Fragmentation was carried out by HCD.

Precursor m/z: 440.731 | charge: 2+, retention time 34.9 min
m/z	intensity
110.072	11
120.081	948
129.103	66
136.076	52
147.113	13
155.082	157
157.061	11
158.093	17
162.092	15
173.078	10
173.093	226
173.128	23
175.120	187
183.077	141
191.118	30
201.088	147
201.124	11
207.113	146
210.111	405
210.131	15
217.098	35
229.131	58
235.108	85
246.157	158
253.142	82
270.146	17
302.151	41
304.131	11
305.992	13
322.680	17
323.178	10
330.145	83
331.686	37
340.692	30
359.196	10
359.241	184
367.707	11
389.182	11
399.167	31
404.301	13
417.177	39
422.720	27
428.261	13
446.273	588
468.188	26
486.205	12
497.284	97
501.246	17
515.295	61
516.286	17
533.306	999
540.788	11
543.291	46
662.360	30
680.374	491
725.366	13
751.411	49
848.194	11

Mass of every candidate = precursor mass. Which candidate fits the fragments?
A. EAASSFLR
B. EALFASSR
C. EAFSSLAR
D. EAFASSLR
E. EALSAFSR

C; EAFSSLAR.

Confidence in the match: very high, 99%
What each peak is:
immonium F	120.081
y1-NH3	158.093
a2	173.093
int. SL-CO	173.128
y1	175.120
b2-H2O	183.077
b2	201.088
int. SL	201.124
int. FS-CO	207.113
int. FS-H2O	217.098
y2-NH3	229.131
int. FS	235.108
y2	246.157
b3-H2O	330.145
y6-H2O^2	331.686
y6^2	340.692
int. SSLA	359.196
y3	359.241
b4-H2O	417.177
y4-H2O	428.261
y4	446.273
y5-H2O	515.295
y5	533.306
y6-H2O	662.360
y6	680.374
y7	751.411